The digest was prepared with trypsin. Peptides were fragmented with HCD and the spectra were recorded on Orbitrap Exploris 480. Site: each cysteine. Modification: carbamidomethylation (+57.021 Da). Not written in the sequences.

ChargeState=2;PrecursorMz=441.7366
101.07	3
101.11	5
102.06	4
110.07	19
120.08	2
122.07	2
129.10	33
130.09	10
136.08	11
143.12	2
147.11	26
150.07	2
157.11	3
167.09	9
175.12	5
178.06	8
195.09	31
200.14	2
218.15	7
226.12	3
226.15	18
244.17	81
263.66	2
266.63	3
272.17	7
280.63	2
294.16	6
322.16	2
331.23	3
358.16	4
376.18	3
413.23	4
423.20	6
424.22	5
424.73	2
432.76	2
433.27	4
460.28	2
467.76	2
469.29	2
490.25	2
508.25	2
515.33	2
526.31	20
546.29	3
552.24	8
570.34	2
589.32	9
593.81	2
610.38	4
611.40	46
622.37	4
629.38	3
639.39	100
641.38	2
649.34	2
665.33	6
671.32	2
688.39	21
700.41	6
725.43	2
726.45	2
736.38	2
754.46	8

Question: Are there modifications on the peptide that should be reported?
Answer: No.

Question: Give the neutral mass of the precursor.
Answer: The value is 881.459 Da, the product of (m/z − 1.00728) and 2.

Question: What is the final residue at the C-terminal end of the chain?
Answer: K = lysine.

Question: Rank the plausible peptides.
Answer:
#1 GHVEEIAK: confident, 99%

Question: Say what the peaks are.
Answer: y1-H2O (129.10); b2 (195.09); y1 (147.11); y6 (688.39); H immonium (110.07); y1-NH3 (130.09); a2 (167.09); y5 (589.32); b5 (552.24); y2 (218.15); b3 (294.16); b6 (665.33); b4 (423.20); K immonium (101.11); E immonium (102.06); y7++ (413.23); internal-VEE (358.16); y3 (331.23); y4 (460.28); y2-H2O (200.14)